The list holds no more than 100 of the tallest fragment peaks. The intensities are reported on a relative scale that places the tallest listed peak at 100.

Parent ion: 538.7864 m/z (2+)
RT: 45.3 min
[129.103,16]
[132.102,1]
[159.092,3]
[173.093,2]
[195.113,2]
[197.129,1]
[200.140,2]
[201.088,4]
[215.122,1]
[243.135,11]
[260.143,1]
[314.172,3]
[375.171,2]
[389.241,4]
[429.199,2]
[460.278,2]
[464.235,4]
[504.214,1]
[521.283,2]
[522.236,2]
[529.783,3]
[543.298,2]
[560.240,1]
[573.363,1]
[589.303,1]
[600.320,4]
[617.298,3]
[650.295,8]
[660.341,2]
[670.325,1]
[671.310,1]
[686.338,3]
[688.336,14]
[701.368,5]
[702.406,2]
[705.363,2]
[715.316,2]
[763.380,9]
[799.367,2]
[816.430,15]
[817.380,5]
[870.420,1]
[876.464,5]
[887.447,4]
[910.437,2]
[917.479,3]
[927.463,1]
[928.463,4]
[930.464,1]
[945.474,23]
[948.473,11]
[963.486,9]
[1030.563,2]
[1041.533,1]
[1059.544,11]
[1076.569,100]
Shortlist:
1. KDMEIAELK [firm]
Mods: none | Elemental formula: C46H81N11O16S | Calculated mass: 1075.5583 Da | Share of listed intensity explained: 52% | Bond coverage: 7 of 8 | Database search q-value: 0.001 | Protein: Thyroid receptor-interacting protein 11 (TRIP11, Q15643) | Taxon: Homo sapiens | Precursor neutral mass: 1075.558 Da | Order taken from the database: D2-M3
Annotation: {"y3": 389.24, "y4": 460.28, "y5": 573.36, "y6": 702.41, "y8": 948.47, "b3": 375.17, "b4": 504.21, "b5": 617.30, "b6": 688.34, "b7": 817.38, "b8": 930.46, "y1-H2O": 129.10, "b6-H2O": 670.33, "b6-NH3": 671.31, "b7-H2O": 799.37, "a5": 589.30, "a6": 660.34, "parent-H2O++": 529.78, "parent": 1076.57}
Looks chimeric with: AEILQESRM (2+), giving b2 201.09, b3 314.17, y4 522.24, y5 650.30, y6 763.38, y7 876.46

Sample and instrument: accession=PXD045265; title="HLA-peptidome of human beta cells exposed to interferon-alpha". The sample was taken from Homo sapiens. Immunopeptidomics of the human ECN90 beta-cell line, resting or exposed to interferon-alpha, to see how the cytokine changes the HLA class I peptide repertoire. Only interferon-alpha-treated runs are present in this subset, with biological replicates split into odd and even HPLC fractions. Experimental condition: strain: ECN90 beta-cell line; material: pancreatic beta cells; treatment: interferon-alpha; fraction: odd HPLC fractions pool. Protease treatment was omitted before the peptides were measured. Spectra were acquired on Q Exactive HF.